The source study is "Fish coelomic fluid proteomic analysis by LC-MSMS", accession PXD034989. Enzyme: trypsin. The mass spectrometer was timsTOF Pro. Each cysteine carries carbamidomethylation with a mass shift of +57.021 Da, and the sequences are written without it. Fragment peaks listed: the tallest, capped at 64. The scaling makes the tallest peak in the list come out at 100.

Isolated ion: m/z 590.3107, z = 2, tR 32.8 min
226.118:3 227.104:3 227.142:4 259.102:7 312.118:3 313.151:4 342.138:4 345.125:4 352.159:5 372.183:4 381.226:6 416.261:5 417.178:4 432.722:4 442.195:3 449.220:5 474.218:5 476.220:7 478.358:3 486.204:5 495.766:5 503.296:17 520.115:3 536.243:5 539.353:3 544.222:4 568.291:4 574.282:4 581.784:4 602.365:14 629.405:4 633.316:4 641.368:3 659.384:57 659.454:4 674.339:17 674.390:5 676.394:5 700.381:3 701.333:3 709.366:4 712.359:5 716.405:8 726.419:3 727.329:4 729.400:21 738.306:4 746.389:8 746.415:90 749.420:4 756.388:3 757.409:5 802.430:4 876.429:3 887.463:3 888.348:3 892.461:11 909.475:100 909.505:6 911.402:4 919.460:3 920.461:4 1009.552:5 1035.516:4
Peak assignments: y3 (416.261), y4 (503.296), y5 (602.365), y6 (659.384), y7 (746.415), y8 (909.475), y6-H2O (641.368), y7-NH3 (729.400), y8-NH3 (892.461), y9-H2O++ (495.766), b4-NH3 (417.178)
Putative peptide: GNVYSGVSQIR
Confidence in the match: 99%
Formula: C50H82N16O17
Theoretical neutral mass: 1178.6044 Da
Precursor mass error: +2.1 ppm
Share of listed intensity explained: 58%
Bond coverage: 6 of 10
Neutral mass: 1178.607 Da